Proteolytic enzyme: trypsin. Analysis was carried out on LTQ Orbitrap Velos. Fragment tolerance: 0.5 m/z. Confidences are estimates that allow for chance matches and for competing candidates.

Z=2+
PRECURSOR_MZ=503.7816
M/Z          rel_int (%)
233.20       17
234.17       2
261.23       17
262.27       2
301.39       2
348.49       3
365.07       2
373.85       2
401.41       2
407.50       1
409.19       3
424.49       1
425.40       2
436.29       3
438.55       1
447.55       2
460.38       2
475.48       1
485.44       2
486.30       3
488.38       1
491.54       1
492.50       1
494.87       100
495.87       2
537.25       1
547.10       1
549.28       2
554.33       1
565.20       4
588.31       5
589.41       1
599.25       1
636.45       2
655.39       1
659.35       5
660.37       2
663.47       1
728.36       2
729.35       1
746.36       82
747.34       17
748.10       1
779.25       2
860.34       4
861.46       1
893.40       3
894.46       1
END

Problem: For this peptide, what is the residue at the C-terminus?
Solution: The residue is lysine (K).

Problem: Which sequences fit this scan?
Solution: LFSAQEALK (confidence 0.99)

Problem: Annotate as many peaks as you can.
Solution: {"a2": 233.20, "b2": 261.23, "y8++": 447.55, "precursor-H2O++": 494.87, "y5": 588.31, "y5 iso1": 589.41, "y7-H2O": 728.36, "y7": 746.36, "b8": 860.34, "b8 iso1": 861.46, "y8": 893.40, "y8 iso1": 894.46}

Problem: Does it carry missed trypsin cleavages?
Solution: No site was missed.